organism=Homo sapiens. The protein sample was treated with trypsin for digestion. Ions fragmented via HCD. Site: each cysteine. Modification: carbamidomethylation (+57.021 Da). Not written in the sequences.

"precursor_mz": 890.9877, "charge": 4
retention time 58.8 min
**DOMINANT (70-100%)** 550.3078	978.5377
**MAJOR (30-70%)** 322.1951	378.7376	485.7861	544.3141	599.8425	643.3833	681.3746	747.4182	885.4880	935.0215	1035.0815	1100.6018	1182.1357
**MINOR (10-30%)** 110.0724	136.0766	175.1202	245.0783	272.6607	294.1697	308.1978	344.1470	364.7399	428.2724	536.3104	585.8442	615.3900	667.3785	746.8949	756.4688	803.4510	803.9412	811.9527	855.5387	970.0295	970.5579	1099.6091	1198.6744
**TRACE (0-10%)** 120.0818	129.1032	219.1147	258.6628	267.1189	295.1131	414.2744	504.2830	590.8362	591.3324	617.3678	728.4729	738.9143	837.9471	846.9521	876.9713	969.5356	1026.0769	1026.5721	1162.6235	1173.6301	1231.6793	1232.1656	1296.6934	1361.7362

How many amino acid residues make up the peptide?
Length: 30 residues.

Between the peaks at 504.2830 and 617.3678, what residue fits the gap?
Gap 113.0848: leucine or isoleucine (L/I), residue mass 113.0841.

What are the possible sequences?
#1 HRLHVIVDEVYMLSVFEKSVGYRSVLSLER	firm, 99%

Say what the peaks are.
{"imm H": 110.0724, "imm F": 120.0818, "imm Y": 136.0766, "y1": 175.1202, "internal DE": 245.0783, "internal YM-CO": 267.1189, "b4++": 272.6607, "b2": 294.1697, "internal YM": 295.1131, "b5++": 322.1951, "internal VDE": 344.1470, "b6++": 378.7376, "b7++": 428.2724, "b8++": 485.7861, "y4": 504.2830, "b4": 544.3141, "b9++": 550.3078, "b10-H2O++": 590.8362, "b10-NH3++": 591.3324, "b10++": 599.8425, "a5": 615.3900, "y5": 617.3678, "b5": 643.3833, "b11++": 681.3746, "a6": 728.4729, "y13-NH3++": 738.9143, "b12++": 746.8949, "b6": 756.4688, "y14++": 811.9527, "b14-H2O++": 837.9471, "b14++": 846.9521, "b7": 855.5387, "y15-NH3++": 876.9713, "y15++": 885.4880, "y16++": 935.0215, "y17-H2O++": 969.5356, "b16++": 970.0295, "b8": 970.5579, "y17++": 978.5377, "y18-H2O++": 1026.0769, "y18-NH3++": 1026.5721, "y18++": 1035.0815, "b9": 1099.6091, "y19++": 1100.6018, "y10-NH3": 1162.6235, "y20-NH3++": 1173.6301, "y20++": 1182.1357, "b10": 1198.6744, "b11": 1361.7362}

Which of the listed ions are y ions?
y1, y4, y5, y14, y15, y16, y17, y18, y19 and y20.

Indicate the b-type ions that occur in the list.
b2, b4, b5, b6, b7, b8, b9, b10, b11, b12, b14 and b16.

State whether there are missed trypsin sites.
Count: 3. Location: after R2, K18 and R23.